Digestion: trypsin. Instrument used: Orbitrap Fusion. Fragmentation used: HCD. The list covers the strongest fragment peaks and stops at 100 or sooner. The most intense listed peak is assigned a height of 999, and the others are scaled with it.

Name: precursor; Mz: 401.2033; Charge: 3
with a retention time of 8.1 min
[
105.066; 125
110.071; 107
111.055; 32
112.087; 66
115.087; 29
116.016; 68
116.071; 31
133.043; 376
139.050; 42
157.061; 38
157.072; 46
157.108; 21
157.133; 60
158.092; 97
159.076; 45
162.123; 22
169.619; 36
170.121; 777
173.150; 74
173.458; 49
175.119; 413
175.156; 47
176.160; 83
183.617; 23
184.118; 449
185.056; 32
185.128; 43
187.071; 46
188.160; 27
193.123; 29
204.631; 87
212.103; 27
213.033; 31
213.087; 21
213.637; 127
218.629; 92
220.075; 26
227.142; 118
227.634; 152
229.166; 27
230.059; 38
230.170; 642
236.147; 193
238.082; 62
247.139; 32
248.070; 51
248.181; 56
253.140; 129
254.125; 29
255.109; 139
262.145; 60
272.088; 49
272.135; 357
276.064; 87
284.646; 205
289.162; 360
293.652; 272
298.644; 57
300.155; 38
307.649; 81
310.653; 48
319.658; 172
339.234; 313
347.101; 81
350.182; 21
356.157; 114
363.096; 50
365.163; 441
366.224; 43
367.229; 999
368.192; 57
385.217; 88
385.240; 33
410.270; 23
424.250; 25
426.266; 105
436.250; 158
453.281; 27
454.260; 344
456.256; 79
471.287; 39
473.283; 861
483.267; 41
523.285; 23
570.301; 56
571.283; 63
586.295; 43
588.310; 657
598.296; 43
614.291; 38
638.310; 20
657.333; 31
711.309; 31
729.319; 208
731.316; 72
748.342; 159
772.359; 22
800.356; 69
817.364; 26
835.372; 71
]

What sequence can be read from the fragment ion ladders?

From precursor m/z 401.2033 and charge 3+, the neutral mass comes to 1200.588 Da.

y series from the C-terminal end, starting value H2O + H+ (19.018):
y1 175.119: +156.101 = R
y2 289.162: +114.043 = N
y4 473.283: +184.121 = a gap consistent with A + L/I
y5 588.310: +115.027 = D
y6 748.342: +160.032 = C(+57.02)
y7 835.372: +87.030 = S
From the end of the y ladder to the whole peptide (MH+): 366.22 = H with the terminal +229.16

b series | from N-terminus | start H+ (1.007):
b1 367.229: +366.222 = H with the terminal +229.16
b2 454.260: +87.031 = S
b3 614.291: +160.031 = C(+57.02)
b4 729.319: +115.028 = D
b5 800.356: +71.037 = A
Difference between MH+ less water and the last b ion: 383.23 = an open gap

b 800.356 plus y 289.162 differs from the neutral mass plus two protons by 113.08 = L/I

The matched peptide reads [TMT6plex]-HSC[Carbamidomethyl]DALNR and has a calculated mass of 1200.587 Da. Note that the steps do not separate L from I.

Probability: 0.99
Assigned peaks:
m/z 175.119: y1
m/z 289.162: y2
m/z 473.283: y4
m/z 588.310: y5
m/z 748.342: y6
m/z 835.372: y7
m/z 367.229: b1
m/z 184.118: b1++
m/z 454.260: b2
m/z 227.634: b2++
m/z 614.291: b3
m/z 307.649: b3++
m/z 729.319: b4
m/z 365.163: b4++
m/z 800.356: b5
m/z 157.108: y1-H2O
m/z 158.092: y1-NH3
m/z 272.135: y2-NH3
m/z 385.217: y3-NH3
m/z 456.256: y4-NH3
m/z 570.301: y5-H2O
m/z 571.283: y5-NH3
m/z 731.316: y6-NH3
m/z 817.364: y7-H2O
m/z 436.250: b2-H2O
m/z 218.629: b2-H2O++
m/z 298.644: b3-H2O++
m/z 711.309: b4-H2O
m/z 356.157: b4-H2O++
m/z 339.234: a1
m/z 426.266: a2
m/z 586.295: a3
m/z 772.359: a5
m/z 157.133: int(AL-CO)
m/z 159.076: int(DA-CO)
m/z 185.128: int(AL)
m/z 187.071: int(DA)
m/z 220.075: int(SC[Carbamidomethyl]-CO)
m/z 230.059: int(SC[Carbamidomethyl]-H2O)
m/z 248.070: int(SC[Carbamidomethyl])
m/z 276.064: int(C[Carbamidomethyl]D)
m/z 300.155: int(DAL)
m/z 347.101: int(C[Carbamidomethyl]DA)
m/z 363.096: int(SC[Carbamidomethyl]D)
m/z 110.071: H immonium
m/z 112.087: R-NH3 immonium
m/z 133.043: C(cam) immonium
m/z 230.170: intact tag